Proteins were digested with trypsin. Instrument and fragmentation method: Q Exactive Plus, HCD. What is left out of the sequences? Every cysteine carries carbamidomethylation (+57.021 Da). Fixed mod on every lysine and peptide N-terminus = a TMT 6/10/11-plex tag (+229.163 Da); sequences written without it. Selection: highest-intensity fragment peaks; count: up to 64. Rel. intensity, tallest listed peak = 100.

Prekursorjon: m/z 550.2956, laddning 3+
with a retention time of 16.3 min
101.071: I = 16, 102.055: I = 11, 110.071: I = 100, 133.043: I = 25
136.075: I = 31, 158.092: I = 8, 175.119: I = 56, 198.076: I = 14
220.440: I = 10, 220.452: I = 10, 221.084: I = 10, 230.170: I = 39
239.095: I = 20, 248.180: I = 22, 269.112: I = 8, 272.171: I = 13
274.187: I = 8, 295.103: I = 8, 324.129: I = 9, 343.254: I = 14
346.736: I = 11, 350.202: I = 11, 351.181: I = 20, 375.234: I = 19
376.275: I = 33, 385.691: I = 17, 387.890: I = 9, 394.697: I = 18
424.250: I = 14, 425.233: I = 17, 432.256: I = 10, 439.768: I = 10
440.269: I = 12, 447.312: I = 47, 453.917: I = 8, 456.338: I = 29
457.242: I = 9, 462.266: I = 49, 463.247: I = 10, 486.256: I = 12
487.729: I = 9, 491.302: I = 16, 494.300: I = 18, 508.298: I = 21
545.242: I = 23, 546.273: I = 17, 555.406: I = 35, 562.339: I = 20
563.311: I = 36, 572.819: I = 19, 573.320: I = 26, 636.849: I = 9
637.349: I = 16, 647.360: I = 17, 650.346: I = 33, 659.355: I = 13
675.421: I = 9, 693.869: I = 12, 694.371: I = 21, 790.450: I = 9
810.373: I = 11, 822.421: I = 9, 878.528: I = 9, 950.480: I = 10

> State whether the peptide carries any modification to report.
Modifications to report: none.

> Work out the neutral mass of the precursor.
Result 1647.865 Da; calc: (m/z − 1.00728) × 3.

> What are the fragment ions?
mz,ion
376.275,y1
447.312,y2
675.421,y4
790.450,y5
424.250,b2
351.181,b4 2+
394.697,b5 2+
487.729,b7 2+
545.242,b8 2+
385.691,b5-H2O 2+
110.071,H immonium
136.075,Y immonium
230.170,tag ion

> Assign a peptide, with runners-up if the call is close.
1. GHYNSADDIAK, 0.99

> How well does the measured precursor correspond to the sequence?
Error in ppm: +1.7 (calculated m/z 550.2947).

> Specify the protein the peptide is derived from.
Uncharacterized protein (E8L03_09995, A0ABX6NGH8), residues 396 to 406; it is shared, with other genes numbering 1.

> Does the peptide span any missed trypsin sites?
It has none.

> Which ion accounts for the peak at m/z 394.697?
What appears at m/z 394.697 is b5 2+, namely the first 5 residues (GHYNS), charge 2+.